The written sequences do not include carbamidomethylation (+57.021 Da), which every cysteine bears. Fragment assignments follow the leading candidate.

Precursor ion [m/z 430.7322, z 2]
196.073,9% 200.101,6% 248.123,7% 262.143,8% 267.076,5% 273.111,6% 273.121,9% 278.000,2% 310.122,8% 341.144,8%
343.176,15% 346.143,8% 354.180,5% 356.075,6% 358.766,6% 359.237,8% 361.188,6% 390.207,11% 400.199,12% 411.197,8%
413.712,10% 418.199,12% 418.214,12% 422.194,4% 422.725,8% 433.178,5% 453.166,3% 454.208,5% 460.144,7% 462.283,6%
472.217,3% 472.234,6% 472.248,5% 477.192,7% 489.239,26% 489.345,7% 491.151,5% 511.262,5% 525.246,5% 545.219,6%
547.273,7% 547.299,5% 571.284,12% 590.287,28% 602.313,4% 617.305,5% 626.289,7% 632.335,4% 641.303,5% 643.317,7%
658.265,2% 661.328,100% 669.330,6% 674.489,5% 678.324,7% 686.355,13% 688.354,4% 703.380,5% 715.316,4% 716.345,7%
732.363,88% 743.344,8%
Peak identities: 200.101 (int(AGA)), 273.121 (y2-NH3), 343.176 (y3-H2O), 361.188 (y3), 400.199 (y4-H2O), 418.199 (y4), 472.217 (y5-NH3), 489.239 (y5), 590.287 (y6), 643.317 (y7-H2O), 661.328 (y7), 669.330 (b8-NH3), 686.355 (b8), 732.363 (y8)
Possible identities:
#1 KAATAGADR - very strong
Share of listed intensity explained: 52%; Backbone bonds with an ion: 7 of 8; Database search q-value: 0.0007; Protein's organism: Caulobacter vibrioides; Specificity: one end was not made by the enzyme; Order not shown by the fragments: A7-D8

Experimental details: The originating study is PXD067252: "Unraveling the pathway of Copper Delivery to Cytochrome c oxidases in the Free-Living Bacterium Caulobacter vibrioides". The specimen is from Caulobacter vibrioides NA1000. Sample conditions: strain: NA1000; material: whole cells. Digestion was done with trypsin. What were the spectra measured on? timsTOF Pro.